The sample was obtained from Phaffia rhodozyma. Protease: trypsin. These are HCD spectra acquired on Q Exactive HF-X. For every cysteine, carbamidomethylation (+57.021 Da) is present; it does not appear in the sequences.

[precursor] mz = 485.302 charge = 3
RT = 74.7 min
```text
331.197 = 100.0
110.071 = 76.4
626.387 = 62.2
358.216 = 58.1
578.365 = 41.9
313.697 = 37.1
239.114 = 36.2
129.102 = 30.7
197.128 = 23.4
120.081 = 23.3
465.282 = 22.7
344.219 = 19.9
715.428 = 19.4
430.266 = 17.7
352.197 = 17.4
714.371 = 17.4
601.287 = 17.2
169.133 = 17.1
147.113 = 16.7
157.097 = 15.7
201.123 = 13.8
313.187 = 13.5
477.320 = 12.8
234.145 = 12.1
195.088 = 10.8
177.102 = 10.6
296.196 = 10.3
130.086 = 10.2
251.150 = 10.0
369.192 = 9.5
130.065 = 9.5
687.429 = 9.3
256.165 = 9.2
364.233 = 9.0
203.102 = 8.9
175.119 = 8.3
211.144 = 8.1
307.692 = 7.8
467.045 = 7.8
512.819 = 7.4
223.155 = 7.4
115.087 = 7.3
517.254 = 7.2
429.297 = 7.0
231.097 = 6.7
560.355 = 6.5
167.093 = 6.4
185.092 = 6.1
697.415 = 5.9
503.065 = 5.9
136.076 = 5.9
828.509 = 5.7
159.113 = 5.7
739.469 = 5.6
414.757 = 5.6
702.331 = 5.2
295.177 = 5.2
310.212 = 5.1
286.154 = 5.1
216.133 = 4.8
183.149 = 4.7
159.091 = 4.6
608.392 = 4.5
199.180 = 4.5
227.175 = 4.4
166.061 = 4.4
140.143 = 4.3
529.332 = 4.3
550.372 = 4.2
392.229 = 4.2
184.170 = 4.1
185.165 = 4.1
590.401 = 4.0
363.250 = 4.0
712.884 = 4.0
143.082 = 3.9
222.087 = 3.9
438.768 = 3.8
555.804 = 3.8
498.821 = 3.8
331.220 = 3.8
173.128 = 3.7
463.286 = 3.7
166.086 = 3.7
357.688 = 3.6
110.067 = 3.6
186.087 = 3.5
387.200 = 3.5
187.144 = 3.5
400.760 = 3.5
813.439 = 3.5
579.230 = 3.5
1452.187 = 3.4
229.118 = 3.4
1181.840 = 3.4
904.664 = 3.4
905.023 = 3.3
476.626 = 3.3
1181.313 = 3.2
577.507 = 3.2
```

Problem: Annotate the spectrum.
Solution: {"147.113": "y1 +K", "234.145": "y2 +S", "331.197": "y3 +P", "430.266": "y4 +V", "529.332": "y5 +V", "626.387": "y6 +P", "313.697": "y6²⁺", "739.469": "y7 +L", "438.768": "y8²⁺ +H", "608.392": "y11²⁺ +LLL", "239.114": "b2 +TH", "352.197": "b3 +L", "465.282": "b4 +L", "578.365": "b5 +L", "715.428": "b6 +H", "358.216": "b6²⁺", "828.509": "b7 +L", "414.757": "b7²⁺", "463.286": "b8²⁺ +P", "512.819": "b9²⁺ +V", "129.102": "y1-H2O", "130.086": "y1-NH3", "216.133": "y2-H2O", "313.187": "y3-H2O", "157.097": "y3-H2O²⁺", "256.165": "y5-H2O²⁺", "560.355": "b5-H2O", "697.415": "b6-H2O", "550.372": "a5", "687.429": "a6", "169.133": "int. PV-CO", "183.149": "int. LP-CO", "185.092": "int. PS", "197.128": "int. PV", "199.180": "int. LL-CO", "211.144": "int. LP", "223.155": "int. HL-CO", "227.175": "int. LL", "251.150": "int. HL", "296.196": "int. PVV", "310.212": "int. LPV", "364.233": "int. HLL", "477.320": "int. HLLL", "110.071": "Imm-H"}

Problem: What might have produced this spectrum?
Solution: THLLLHLPVVPSK
P(correct): 0.99

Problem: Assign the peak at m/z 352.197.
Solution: The ion observed at m/z 352.197 is b3. It represents the first 3 residues (THL), charge 1+.

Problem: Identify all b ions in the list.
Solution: b2, b3, b4, b5, b6, b7, b8 and b9.